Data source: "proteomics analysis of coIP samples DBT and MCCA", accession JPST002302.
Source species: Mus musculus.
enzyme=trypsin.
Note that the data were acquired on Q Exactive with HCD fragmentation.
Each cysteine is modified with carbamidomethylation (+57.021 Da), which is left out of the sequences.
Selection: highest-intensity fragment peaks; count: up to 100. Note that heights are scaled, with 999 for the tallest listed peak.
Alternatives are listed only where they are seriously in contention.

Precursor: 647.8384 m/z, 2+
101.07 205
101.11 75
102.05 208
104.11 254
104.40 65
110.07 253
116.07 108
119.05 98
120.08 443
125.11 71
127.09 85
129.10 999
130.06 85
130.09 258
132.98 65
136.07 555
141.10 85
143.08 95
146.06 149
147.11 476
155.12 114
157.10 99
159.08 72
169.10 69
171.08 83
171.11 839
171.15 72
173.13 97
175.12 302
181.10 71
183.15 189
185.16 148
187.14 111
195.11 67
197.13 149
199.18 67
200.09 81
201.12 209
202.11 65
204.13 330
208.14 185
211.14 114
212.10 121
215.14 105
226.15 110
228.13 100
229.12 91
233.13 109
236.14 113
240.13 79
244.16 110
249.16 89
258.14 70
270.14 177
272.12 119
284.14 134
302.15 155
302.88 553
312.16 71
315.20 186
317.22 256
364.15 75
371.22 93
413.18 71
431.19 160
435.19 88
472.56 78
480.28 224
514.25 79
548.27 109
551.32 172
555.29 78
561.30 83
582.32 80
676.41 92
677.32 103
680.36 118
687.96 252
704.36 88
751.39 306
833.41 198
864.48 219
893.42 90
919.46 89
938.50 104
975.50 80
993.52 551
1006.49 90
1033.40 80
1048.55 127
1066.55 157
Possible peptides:
- MK[Acetyl]EIAEAYLGK - 65%
- [Acetyl]-MKEIAEAYLGK - 30%
Too few site-determining ions to place the modification firmly.
Organism: Mus musculus
Measured neutral mass: 1293.662 Da
Interpreted peaks, taking the likeliest candidate: Imm-K = 101.11 | Imm-E = 102.05 | y1-H2O = 129.10 | y1-NH3 = 130.09 | Imm-Y = 136.07 | y1 = 147.11 | y2 = 204.13 | internal AEA = 272.12 | b2-H2O = 284.14 | b2 = 302.15 | y3 = 317.22 | internal EAY = 364.15 | b3-H2O = 413.18 | b3 = 431.19 | internal AEAY = 435.19 | y4 = 480.28 | y5 = 551.32 | y10²⁺ = 582.32 | y6 = 680.36 | y7 = 751.39 | y8 = 864.48 | y9-H2O = 975.50 | y9 = 993.52